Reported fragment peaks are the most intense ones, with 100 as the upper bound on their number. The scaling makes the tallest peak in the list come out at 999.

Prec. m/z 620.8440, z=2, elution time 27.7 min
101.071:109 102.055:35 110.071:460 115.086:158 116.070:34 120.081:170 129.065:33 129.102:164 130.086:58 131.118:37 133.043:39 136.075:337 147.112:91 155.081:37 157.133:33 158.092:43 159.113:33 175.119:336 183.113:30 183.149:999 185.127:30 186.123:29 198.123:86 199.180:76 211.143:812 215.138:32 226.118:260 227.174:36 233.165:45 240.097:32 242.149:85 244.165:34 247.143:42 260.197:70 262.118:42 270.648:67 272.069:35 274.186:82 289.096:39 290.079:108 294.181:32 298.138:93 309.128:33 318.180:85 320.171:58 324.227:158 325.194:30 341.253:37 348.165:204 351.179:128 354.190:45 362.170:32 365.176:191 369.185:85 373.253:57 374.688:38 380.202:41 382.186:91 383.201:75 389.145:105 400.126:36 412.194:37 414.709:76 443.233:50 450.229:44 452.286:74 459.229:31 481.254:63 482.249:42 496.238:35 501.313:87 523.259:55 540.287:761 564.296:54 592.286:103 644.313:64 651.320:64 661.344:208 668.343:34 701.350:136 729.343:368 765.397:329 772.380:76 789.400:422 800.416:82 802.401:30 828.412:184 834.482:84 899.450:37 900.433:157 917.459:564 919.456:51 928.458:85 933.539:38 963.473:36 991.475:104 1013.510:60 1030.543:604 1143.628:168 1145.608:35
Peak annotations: y1 +R = 175.12, y2 +V = 274.19, y3 +V = 373.25, y4 +Q = 501.31, y5 +C(cam) = 661.34, y6 +Q = 789.40, y7 +Q = 917.46, y7++ = 459.23, y8 +L = 1030.54, y9 +L = 1143.63, b2 +PL = 211.14, b3 +L = 324.23, b4 +Q = 452.29, y1-NH3 = 158.09, y5-NH3 = 644.31, y6-NH3 = 772.38, y7-NH3 = 900.43, y8-NH3 = 1013.51, a2 = 183.15, internal LL-CO = 199.18, internal LL = 227.17, internal LQ = 242.15, internal QC(cam) = 289.10, imm(Q) = 101.07, imm(C(cam)) = 133.04
Shortlist:
1. PLLQQC(cam)QVVR	almost certain, 99%
Calculated mass: 1239.6758 Da
Precursor mass error: -1.9 ppm
Share of listed intensity explained: 43%
Backbone bonds with an ion: 9 of 9
Order not shown by the fragments: none

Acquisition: The sample was taken from Homo sapiens. How were the ions fragmented? By HCD.